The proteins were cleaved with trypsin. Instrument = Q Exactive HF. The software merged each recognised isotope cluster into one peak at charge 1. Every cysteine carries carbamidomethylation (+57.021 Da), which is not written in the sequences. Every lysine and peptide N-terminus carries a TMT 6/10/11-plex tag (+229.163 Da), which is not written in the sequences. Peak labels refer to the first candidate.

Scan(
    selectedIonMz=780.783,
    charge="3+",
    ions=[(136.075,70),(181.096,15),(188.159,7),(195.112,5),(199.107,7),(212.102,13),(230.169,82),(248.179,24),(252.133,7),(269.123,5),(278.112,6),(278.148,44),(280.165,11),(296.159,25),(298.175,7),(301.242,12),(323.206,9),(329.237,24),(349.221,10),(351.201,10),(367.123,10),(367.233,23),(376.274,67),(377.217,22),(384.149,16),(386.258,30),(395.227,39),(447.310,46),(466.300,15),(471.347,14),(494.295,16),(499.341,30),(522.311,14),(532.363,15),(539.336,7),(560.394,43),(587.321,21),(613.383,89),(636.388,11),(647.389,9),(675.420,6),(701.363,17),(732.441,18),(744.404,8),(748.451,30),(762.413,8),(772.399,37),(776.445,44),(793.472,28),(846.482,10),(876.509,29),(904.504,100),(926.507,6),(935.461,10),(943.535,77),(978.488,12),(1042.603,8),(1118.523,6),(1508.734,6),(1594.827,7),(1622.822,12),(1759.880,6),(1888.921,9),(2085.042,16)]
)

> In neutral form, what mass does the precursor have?
Result 2339.327 Da; calc: (m/z − 1.00728) × 3.

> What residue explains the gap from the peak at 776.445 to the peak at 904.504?
A residue mass of 128.059, that of glutamine (Q), matches the observed gap of 128.059.

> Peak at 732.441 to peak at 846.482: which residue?
Spacing 114.041 -> asparagine (N), residue mass 114.043.

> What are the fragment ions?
[(376.274, "y1 +K"), (447.310, "y2 +A"), (560.394, "y3 +L"), (675.420, "y4 +D"), (732.441, "y5 +G"), (846.482, "y6 +N"), (943.535, "y7 +P"), (1042.603, "y8 +V"), (329.237, "b1 +V"), (386.258, "b2 +G"), (499.341, "b3 +I"), (613.383, "b4 +N"), (776.445, "b5 +Y"), (904.504, "b6 +Q"), (926.507, "y7-NH3"), (301.242, "a1"), (471.347, "a3"), (748.451, "a5"), (876.509, "a6"), (181.096, "PT-H2O internal"), (195.112, "PP internal"), (199.107, "PT internal"), (212.102, "PN internal"), (269.123, "PNG internal"), (278.112, "NY internal"), (278.148, "PPT-H2O internal"), (280.165, "PTV-H2O internal"), (296.159, "PPT internal"), (298.175, "PTV internal"), (384.149, "PNGD internal"), (395.227, "PPTV internal"), (494.295, "PPTVV internal"), (136.075, "imm(Y)"), (230.169, "tag ion")]

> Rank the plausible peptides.
VGINYQPPTVVPNGDLAK (near certain, 99%)

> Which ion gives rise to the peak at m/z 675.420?
m/z 675.420 is assigned as y4, that is, the last 4 residues (DLAK), charge 1+.

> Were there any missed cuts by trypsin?
None present.

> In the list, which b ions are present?
b1, b2, b3, b4, b5 and b6.

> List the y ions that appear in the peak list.
y1, y2, y3, y4, y5, y6, y7 and y8.